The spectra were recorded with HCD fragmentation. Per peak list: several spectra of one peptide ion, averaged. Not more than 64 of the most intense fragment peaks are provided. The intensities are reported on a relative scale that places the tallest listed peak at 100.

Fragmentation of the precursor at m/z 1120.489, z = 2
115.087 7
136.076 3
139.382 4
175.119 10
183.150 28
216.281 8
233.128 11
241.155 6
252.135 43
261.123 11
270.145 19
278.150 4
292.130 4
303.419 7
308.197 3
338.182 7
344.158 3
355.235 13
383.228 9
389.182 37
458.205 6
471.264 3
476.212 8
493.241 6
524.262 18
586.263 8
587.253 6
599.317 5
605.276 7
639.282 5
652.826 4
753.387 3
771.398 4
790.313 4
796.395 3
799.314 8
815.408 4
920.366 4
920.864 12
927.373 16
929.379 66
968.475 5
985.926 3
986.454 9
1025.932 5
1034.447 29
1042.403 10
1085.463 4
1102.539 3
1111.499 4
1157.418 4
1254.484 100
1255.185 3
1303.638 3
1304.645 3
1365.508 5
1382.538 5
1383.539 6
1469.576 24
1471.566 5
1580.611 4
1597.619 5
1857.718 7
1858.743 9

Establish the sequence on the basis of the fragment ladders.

Given a precursor m/z of 1120.489 and a charge of 2+, the neutral mass equals 2238.963 Da.

y series, C-terminal residue first, counted from water plus a proton (19.018):
y1 175.119: +156.101 = R
y2 338.182: +163.063 = Y
y3 524.262: +186.080 = W
y4 639.282: +115.020 = D
y? 799.314: +160.032 = possibly C + G
y? 927.373: +128.059 = Q
y? 1042.403: +115.030 = D
y? 1157.418: +115.015 = D
y? 1254.484: +97.066 = P
y? 1382.538: +128.054 = Q
y? 1469.576: +87.038 = S
y? 1597.619: +128.043 = Q
Spacing between the final y ion and MH+: 642.35 = residues not identified by this step

b series, read from the N-terminus, starting from a proton (1.007):
b? 270.145: +269.138 = residues not identified by this step
b? 383.228: +113.083 = L/I
b? 771.398: +388.170 = residues not identified by this step

The complement of y 1597.619 lies 260.13 from b 383.228: possibly L/I + M(+15.99), or P + Y

Reading, N- to C-terminus: (269.138 Da)L(260.13 Da)QSQPDDQ(160.032 Da)DWYR (unresolved stretches are given as masses). Read L as L or I.

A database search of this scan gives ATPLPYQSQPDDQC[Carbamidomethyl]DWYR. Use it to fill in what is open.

Gap 269.138 -> ATP (269.138)
Gap 260.13 -> PY (260.116)
Gap 160.032 -> C[Carbamidomethyl] (160.031)
Whole peptide: calculated 2238.964 Da, measured 2238.963.

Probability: 0.99
Peak annotations: 136.076 is immonium Y | 175.119 is y1 | 233.128 is int. PY-CO | 252.135 is b3-H2O | 261.123 is int. PY | 270.145 is b3 | 292.130 is int. YQ | 308.197 is int. PLP | 338.182 is y2 | 344.158 is int. QSQ | 355.235 is a4 | 383.228 is b4 | 389.182 is int. PYQ | 471.264 is int. PLPY | 476.212 is int. PYQS | 524.262 is y3 | 599.317 is int. PLPYQ | 639.282 is y4 | 753.387 is b7-H2O | 771.398 is b7 | 790.313 is y12-H2O++ | 799.314 is y5 | 920.366 is y14-H2O++ | 920.864 is y14-NH3++ | 927.373 is y6 | 929.379 is y14++ | 968.475 is b9-H2O | 985.926 is y15++ | 1025.932 is y16-NH3++ | 1034.447 is y16++ | 1042.403 is y7 | 1157.418 is y8 | 1254.484 is y9 | 1365.508 is y10-NH3 | 1382.538 is y10 | 1383.539 is y10 13C | 1469.576 is y11 | 1580.611 is y12-NH3 | 1597.619 is y12